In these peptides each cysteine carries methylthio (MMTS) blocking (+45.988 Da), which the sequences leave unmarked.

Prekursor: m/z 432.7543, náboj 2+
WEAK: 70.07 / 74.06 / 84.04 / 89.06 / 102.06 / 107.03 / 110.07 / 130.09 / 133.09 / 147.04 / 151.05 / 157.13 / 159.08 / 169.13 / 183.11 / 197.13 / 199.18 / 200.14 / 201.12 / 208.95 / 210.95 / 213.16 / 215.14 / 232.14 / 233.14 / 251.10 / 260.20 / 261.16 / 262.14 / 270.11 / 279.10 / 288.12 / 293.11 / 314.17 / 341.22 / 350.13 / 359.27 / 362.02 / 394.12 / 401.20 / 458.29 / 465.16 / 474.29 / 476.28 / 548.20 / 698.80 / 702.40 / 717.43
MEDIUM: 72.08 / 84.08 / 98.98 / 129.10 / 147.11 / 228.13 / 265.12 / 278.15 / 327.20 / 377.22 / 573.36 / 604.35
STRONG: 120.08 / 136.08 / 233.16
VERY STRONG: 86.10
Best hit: FINLVMK
Est. probability: 0.95
Mods: none
Share of listed intensity explained: 62%
Cleavages seen: 5 of 6
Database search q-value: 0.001
From protein: Sorting nexin MVP1 (MVP1, P40959)
Residues: 220-226
Precursor neutral mass: 863.494 Da
Stretches of unproven order: N3-L4
Ions assigned: 72.08 [imm(V)], 84.08 [imm(K-NH3)], 86.10 [imm(L/I)], 120.08 [imm(F)], 129.10 [y1-H2O], 130.09 [y1-NH3], 147.11 [y1], 200.14 [int IN-CO], 213.16 [int LV], 228.13 [int IN], 233.16 [a2], 261.16 [b2], 278.15 [y2], 327.20 [int NLV], 341.22 [int INL], 377.22 [y3], 604.35 [y5], 717.43 [y6]

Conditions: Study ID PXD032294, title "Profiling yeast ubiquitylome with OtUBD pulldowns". Organism of origin: Saccharomyces cerevisiae. Recorded for this sample: material: whole cell lysate, affinity pulldown eluate; medium: YPD; time: mid-exponential phase. Proteolytic enzyme: trypsin. Acquisition instrument: Q Exactive.